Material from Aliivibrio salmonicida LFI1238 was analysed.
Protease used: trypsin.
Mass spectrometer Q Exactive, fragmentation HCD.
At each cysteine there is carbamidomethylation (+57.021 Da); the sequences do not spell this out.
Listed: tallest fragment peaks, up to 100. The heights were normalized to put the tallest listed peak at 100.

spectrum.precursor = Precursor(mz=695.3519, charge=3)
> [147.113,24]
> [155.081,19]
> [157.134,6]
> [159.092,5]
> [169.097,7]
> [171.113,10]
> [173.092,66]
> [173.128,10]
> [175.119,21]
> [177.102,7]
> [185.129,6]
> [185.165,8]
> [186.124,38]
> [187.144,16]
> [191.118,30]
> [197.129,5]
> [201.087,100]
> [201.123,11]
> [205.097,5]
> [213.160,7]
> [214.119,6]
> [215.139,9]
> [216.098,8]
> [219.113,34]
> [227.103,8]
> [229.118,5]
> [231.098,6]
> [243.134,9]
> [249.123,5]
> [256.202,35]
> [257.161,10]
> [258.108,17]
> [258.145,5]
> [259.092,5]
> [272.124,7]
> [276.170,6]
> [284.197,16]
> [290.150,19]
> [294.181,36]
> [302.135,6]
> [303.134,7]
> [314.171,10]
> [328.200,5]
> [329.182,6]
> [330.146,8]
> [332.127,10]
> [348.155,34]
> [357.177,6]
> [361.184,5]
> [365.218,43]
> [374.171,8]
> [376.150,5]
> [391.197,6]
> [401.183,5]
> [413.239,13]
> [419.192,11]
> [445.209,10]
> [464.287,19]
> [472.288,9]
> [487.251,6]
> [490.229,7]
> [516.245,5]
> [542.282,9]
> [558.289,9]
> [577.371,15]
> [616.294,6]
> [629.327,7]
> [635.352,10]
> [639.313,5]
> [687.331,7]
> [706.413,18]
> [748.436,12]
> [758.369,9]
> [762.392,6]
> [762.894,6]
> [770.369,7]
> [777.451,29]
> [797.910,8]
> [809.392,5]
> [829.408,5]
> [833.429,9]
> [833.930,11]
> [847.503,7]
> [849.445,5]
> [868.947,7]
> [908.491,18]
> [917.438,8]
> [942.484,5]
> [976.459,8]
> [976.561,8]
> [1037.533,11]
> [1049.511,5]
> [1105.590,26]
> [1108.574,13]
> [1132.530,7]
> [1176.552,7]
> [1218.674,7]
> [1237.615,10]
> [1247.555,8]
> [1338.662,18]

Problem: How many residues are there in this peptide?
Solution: Length: 20 residues.

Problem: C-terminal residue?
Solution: K, that is, lysine.

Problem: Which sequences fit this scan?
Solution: AEFAAAGKTEAEMAELVAFK - 99%

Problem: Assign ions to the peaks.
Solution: 147.11 y(1), 294.18 y(2), 365.22 y(3), 464.29 y(4), 577.37 y(5), 706.41 y(6), 777.45 y(7), 908.49 y(8), 1037.53 y(9), 1108.57 y(10), 1237.62 y(11), 1338.66 y(12), 762.39 y(14)^2, 797.91 y(15)^2, 833.43 y(16)^2, 868.95 y(17)^2, 942.48 y(18)^2, 201.09 b(2), 348.16 b(3), 419.19 b(4), 490.23 b(5), 1176.55 b(12), 276.17 y(2)-H2O, 330.15 b(3)-H2O, 401.18 b(4)-H2O, 173.09 a(2), 391.20 a(4), 171.11 int(VA), 185.17 int(LV-CO), 186.12 int(GK), 191.12 int(FA-CO), 213.16 int(LV), 214.12 int(AAA), 215.14 int(EL-CO), 219.11 int(FA), 231.10 int(TE), 243.13 int(EL), 257.16 int(AGK), 284.20 int(LVA), 290.15 int(FAA), 302.14 int(TEA), 314.17 int(AEL), 328.20 int(AAGK), 332.13 int(AEM), 361.18 int(FAAA), 413.24 int(AELV), 445.21 int(MAEL), 762.89 y(14)^2 iso1, 833.93 y(16)^2 iso1

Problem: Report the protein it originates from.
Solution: Glucose-6-phosphate isomerase (pgi, B6ELK8), residues 443 to 462.